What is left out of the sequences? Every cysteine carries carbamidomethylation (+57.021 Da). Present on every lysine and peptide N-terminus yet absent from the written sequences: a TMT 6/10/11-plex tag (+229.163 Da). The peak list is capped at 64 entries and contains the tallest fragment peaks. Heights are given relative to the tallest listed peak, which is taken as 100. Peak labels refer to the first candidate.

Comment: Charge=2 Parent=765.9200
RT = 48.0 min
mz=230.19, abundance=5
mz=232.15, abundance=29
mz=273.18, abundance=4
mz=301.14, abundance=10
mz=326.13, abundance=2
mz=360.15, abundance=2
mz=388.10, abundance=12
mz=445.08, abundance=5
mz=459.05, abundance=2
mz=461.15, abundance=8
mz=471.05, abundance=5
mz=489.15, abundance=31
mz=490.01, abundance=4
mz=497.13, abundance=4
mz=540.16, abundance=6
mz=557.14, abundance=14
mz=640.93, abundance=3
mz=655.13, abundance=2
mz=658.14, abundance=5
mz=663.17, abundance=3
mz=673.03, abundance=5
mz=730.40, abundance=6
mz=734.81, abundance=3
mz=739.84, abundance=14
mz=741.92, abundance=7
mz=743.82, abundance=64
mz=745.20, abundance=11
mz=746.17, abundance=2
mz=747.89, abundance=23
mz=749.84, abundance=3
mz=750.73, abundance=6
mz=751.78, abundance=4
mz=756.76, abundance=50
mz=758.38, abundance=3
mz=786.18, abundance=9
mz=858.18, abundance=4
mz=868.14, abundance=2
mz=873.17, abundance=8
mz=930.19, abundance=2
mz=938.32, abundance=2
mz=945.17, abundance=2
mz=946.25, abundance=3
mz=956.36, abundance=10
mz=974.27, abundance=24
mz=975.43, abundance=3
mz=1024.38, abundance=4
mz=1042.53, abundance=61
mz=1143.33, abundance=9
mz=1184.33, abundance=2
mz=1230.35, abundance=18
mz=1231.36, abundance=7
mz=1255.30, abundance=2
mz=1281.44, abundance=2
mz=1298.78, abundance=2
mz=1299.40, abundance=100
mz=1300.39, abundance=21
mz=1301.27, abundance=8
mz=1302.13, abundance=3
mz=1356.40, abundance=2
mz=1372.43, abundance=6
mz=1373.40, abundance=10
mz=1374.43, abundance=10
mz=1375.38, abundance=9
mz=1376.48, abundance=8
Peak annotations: 232.15: y2+; 557.14: y5+; 658.14: y6+; 745.20: y7+; 858.18: y8+; 1042.53: y10+; 1143.33: y11+; 1230.35: y12+; 301.14: b1+; 388.10: b2+; 489.15: b3+; 673.03: b5+; 786.18: b6+; 873.17: b7+; 974.27: b8+; 1184.33: b10+; 1299.40: b11+; 1356.40: b12+; 540.16: y5-NH3+; 1024.38: y10-H2O+; 471.05: b3-H2O+; 655.13: b5-H2O+; 956.36: b8-H2O+; 1281.44: b11-H2O+; 273.18: a1+; 360.15: a2+; 461.15: a3+; 758.38: a6+; 756.76: prec-H2O++; 490.01: b3+ isotope; 746.17: y7+ isotope; 975.43: b8+ isotope; 1231.36: y12+ isotope; 1300.39: b11+ isotope
Possible peptides: {"ASTPSLSTPLDGR": 0.99}
Elemental formula: C62[13C]4H112N17[15N]O23 | Monoisotopic mass: 1529.8252 Da | Precursor error: +0.1 ppm | Matched intensity: 69% | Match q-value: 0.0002 | Measured neutral mass: 1529.825 Da | Order not shown by the fragments: P4-S5, P9-L10

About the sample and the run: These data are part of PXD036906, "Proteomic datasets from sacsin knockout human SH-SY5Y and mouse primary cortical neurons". The sample was taken from Mus musculus. Lysates acetone precipitated, reduced, alkylated, trypsin digested, TMT labelled and mixed, high pH reversed-phase fractionated into 24 concatenated fractions; nanoLC C18 on Orbitrap Fusion Lumos in SPS-MS3 mode. The sample was digested using trypsin. Fragment ions were generated by CID. Expect fragment mass errors of up to 0.5 m/z.